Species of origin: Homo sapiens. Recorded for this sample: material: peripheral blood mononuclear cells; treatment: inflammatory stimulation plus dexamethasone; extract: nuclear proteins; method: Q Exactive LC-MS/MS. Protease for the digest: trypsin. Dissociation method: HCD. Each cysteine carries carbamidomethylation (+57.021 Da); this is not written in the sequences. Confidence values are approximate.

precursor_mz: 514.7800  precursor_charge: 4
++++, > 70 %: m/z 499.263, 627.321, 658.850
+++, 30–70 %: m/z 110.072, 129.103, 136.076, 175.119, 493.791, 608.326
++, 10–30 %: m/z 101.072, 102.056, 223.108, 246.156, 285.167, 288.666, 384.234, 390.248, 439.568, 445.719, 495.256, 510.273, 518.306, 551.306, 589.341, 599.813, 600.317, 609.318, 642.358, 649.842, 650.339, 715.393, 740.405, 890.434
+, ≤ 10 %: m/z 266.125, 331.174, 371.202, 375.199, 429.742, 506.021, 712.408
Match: RQVDQLTNDKARVEVER
Reliability: 99%
Formula: C84H146N30O30
Intensity explained: 65%
Bond coverage: 10 of 16
Source protein: Vimentin (VIM, P08670)
Position in protein: 159-175
Observed mass: 2055.091 Da
Residues whose order the peaks leave open: R1-Q2, A11-E16
Peaks accounted for: y11^2 = 658.850 | b5 = 627.321 | b4 = 499.263 | y10^2 = 608.326 | y1 = 175.119 | y8^2 = 493.791 | y11-NH3^2 = 650.339 | imm E = 102.056 | y9^2 = 551.306 | y12^2 = 715.393 | imm Q = 101.072 | b10^2+i = 600.317 | b3 = 384.234 | b6 = 740.405 | b10^2 = 599.813 | b2 = 285.167 | y11^3 = 439.568 | precursor-H2O^4 = 510.273 | y11-H2O^2 = 649.842 | a6 = 712.408 | y7^2 = 429.742